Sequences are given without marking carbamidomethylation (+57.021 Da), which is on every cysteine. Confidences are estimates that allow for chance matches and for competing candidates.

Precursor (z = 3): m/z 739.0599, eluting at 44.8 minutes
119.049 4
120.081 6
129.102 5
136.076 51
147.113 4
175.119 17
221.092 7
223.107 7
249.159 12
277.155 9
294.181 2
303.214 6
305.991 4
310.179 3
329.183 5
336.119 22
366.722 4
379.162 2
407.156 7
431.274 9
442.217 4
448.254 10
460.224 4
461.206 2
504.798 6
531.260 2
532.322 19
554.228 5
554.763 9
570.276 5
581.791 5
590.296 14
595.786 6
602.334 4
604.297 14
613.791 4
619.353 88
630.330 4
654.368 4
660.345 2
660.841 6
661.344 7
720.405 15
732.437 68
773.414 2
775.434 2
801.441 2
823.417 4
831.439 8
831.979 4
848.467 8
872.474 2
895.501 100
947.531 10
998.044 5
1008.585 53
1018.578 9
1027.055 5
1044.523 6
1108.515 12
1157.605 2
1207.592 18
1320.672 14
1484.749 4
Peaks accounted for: 175.12: y1 +R, 303.21: y2 +K, 431.27: y3 +Q, 532.32: y4 +T, 619.35: y5 +S, 310.18: y5^2, 732.44: y6 +I, 366.72: y6^2, 895.50: y7 +Y, 448.25: y7^2, 1008.59: y8 +L, 504.80: y8^2, 998.04: y17^2, 221.09: b2 +YG, 336.12: b3 +D, 407.16: b4 +A, 554.23: b5 +F, 823.42: b7 +IR, 1108.52: b10 +GNN, 554.76: b10^2, 1207.59: b11 +V, 604.30: b11^2, 1320.67: b12 +L, 660.84: b12^2, 595.79: b11-NH3^2, 379.16: a4, 249.16: LY-CO internal, 277.16: LY internal, 442.22: RGNN internal, 120.08: imm. F, 136.08: imm. Y, 661.34: b12^2 iso1
Suggested sequence: YGDAFIRGNNVLYISTQKR 0.99
Modifications: none | Monoisotopic mass: 2214.1546 Da | Share of listed intensity explained: 79% | Backbone bonds with an ion: 14 of 18 | Taxon: Homo sapiens | Neutral mass: 2214.158 Da | Residues the ladder does not order: Y1-G2, I6-R7, G8-N10

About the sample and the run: The sample analysed here came from Homo sapiens. The peptides come from proteins digested with trypsin. Fragmentation method: HCD.